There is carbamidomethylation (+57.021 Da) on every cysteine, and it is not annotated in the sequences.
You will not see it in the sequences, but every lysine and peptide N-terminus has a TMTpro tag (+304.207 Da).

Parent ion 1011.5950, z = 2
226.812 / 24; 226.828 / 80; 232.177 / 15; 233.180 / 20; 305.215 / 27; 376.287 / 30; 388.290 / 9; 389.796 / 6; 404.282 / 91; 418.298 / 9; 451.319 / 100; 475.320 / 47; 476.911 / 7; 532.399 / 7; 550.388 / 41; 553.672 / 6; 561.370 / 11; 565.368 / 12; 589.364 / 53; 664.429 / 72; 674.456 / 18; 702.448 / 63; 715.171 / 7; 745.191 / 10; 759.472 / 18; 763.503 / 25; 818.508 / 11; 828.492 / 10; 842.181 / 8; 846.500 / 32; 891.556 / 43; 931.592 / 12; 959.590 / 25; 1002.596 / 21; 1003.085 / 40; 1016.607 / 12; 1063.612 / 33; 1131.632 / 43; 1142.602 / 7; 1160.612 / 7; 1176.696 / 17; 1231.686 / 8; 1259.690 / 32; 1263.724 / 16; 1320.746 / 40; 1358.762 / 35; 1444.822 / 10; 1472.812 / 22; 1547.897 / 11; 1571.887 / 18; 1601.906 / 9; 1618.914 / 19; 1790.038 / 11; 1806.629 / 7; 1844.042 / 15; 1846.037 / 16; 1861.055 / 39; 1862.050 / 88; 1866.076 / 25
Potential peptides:
1. VANLGSLGDQVNVK (high, 99%)
Molecular formula: C76[13C]14H154N20[15N]4O27; Theoretical neutral mass: 2021.1766 Da; Share of listed intensity explained: 71%; Cleavages seen: 13 of 13; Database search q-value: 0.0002; Observed mass: 2021.175 Da; Order not shown by the fragments: none
Fragment assignments: 305.22 [intact tag] | 376.29 [a1] | 404.28 [b1] | 451.32 [y1] | 475.32 [b2] | 550.39 [y2] | 561.37 [a3] | 589.36 [b3] | 664.43 [y3] | 674.46 [a4] | 702.45 [b4] | 759.47 [b5] | 763.50 [y4] | 818.51 [a6] | 828.49 [b6-H2O] | 846.50 [b6] | 891.56 [y5] | 931.59 [a7] | 959.59 [b7] | 1002.60 [prec-H2O^2] | 1003.09 [prec-NH3^2] | 1016.61 [b8] | 1063.61 [y7] | 1131.63 [b9] | 1176.70 [y8] | 1259.69 [b10] | 1263.72 [y9] | 1320.75 [y10] | 1358.76 [b11] | 1472.81 [b12] | 1547.90 [y12] | 1571.89 [b13] | 1601.91 [y13-NH3] | 1618.91 [y13]

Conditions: Digestion of the proteins employed trypsin. Run on Orbitrap Fusion Lumos.